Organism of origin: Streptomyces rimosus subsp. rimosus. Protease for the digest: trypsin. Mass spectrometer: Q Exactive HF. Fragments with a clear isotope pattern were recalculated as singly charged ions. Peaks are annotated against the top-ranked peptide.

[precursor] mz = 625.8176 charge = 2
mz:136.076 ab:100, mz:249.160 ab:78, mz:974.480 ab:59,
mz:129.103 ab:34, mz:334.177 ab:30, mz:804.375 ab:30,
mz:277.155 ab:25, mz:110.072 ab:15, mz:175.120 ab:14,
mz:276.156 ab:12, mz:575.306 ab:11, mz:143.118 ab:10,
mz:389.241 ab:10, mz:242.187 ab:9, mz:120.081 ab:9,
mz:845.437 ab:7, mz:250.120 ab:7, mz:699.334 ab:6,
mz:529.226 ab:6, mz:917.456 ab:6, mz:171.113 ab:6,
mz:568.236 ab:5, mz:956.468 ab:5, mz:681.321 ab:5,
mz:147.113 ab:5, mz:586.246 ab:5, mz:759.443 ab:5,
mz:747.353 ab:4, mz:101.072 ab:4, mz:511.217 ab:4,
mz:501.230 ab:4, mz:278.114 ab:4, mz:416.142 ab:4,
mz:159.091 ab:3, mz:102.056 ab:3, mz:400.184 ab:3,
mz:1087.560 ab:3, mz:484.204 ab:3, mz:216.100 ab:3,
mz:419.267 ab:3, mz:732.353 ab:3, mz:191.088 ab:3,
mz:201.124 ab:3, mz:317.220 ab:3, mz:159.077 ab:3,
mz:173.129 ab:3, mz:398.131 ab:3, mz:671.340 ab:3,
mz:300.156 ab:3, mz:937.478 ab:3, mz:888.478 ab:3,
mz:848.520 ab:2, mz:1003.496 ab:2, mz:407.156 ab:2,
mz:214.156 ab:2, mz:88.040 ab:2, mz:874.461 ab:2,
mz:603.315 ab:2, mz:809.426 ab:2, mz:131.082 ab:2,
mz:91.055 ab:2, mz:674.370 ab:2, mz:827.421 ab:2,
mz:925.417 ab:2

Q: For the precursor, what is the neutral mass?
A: It is 1249.621 Da, since (m/z − 1.00728) × 2 gives that value.

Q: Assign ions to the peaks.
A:
y(2) 276.16
y(3) 389.24
y(5) 575.31
y(7) 747.35
y(8) 804.38
y(9) 917.46
y(10) 974.48
y(11) 1087.56
b(2) 277.16
b(3) 334.18
y(10)-H2O 956.47
a(2) 249.16
internal-LG-CO 143.12
internal-LG 171.11
internal-LK 242.19
internal-GEL 300.16
Imm-D 88.04
Imm-E 102.06
Imm-Y 136.08

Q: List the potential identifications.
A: YLGLGGDGELKE
Confidence: near certain, 99%

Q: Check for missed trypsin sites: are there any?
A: Total missed: 1 (after K11).

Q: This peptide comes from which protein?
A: Prolyl endopeptidase (SRIMR7_18080, A0ABY3Z171), residues 612 to 623.

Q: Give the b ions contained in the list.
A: b2 and b3.